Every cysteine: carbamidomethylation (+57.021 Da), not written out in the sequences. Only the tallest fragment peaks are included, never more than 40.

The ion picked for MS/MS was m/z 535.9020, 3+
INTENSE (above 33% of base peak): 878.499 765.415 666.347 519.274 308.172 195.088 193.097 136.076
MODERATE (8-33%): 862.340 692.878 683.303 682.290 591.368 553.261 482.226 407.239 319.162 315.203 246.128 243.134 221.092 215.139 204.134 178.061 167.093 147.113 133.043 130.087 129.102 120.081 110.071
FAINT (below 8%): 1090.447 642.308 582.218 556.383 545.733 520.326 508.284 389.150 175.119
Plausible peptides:
1. LECIDISGHGDM[Oxidation]DK, strong, 90%
Elemental formula: C64H104N18O26S2
Mass error: +1.9 ppm
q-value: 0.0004
Protein match: Glutaredoxin (thioltransferase) (GLRX, A0A2U9BGY2)
Protein positions: 43-56
Observed mass: 1604.684 Da
Residues whose order the peaks leave open: L1-E2, C3-I4, D5-I6, S7-D13
Peak labels: 110.071 = Imm-H, 129.102 = y1-H2O, 130.087 = y1-NH3, 133.043 = Imm-C(cam), 147.113 = y1, 215.139 = a2, 243.134 = b2, 545.733 = y10++, 682.290 = y12++, 862.340 = y8, 1090.447 = y10
Apparently also in the isolation window: GHLVLAYDGK [z=2] - 195.088 = b2, 204.134 = y2, 308.172 = b3, 319.162 = y3, 407.239 = b4, 482.226 = y4, 520.326 = b5, 553.261 = y5, 666.347 = y6, 765.415 = y7, 878.499 = y8

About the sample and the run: The biological material was derived from Scophthalmus maximus. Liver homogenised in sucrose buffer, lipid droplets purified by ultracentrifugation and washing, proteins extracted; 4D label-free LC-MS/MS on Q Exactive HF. Recorded for this sample: material: liver lipid droplets; time: 48 hours post-injection; treatment: PBS injection (control). The proteins underwent trypsin digestion. Acquisition details: instrument Q Exactive HF, fragmentation HCD.